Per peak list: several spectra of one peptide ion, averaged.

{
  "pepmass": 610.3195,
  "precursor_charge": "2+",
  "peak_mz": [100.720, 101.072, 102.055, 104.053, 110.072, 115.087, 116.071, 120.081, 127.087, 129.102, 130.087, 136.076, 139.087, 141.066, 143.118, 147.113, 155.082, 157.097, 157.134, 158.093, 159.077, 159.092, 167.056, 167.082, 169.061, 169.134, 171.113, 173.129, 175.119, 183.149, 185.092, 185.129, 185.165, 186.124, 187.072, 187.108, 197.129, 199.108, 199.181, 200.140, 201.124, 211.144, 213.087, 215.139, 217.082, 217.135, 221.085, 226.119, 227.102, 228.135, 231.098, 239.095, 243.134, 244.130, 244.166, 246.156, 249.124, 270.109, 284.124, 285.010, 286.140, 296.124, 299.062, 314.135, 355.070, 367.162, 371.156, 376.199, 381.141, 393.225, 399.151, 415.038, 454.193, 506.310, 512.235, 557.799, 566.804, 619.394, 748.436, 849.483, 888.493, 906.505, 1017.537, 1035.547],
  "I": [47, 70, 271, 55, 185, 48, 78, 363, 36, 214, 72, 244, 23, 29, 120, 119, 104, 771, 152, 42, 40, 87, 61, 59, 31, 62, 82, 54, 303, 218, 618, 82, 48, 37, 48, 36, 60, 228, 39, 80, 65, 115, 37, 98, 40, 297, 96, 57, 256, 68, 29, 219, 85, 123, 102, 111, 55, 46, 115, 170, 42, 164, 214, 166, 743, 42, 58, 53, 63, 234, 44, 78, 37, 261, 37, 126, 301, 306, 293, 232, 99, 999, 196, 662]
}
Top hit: SPEGTELLFAR
Est. probability: 0.99
Elemental formula: C54H86N14O18; Monoisotopic mass: 1218.6245 Da; Cleavages seen: 10 of 10; Protein's organism: Escherichia coli; Order not fixed by the main ion series: none
Peak assignments:
* 175.119 = y1
* 246.156 = y2
* 393.225 = y3
* 506.310 = y4
* 619.394 = y5
* 748.436 = y6
* 849.483 = y7
* 906.505 = y8
* 1035.547 = y9
* 566.804 = y10^2
* 185.092 = b2
* 314.135 = b3
* 371.156 = b4
* 158.093 = y1-17
* 376.199 = y3-17
* 888.493 = y8-18
* 1017.537 = y9-18
* 557.799 = y10-18^2
* 167.082 = b2-18
* 296.124 = b3-18
* 454.193 = b5-18
* 157.097 = a2
* 286.140 = a3
* 141.066 = internal GT-18
* 159.077 = internal GT
* 169.061 = internal EG-18
* 187.072 = internal EG
* 199.108 = internal PE-28
* 213.087 = internal TE-18
* 215.139 = internal EL-28
* 227.102 = internal PE
* 231.098 = internal TE
* 243.134 = internal EL
* 284.124 = internal PEG
* 102.055 = Imm-E
* 120.081 = Imm-F

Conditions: Derived from Escherichia coli. These are HCD spectra.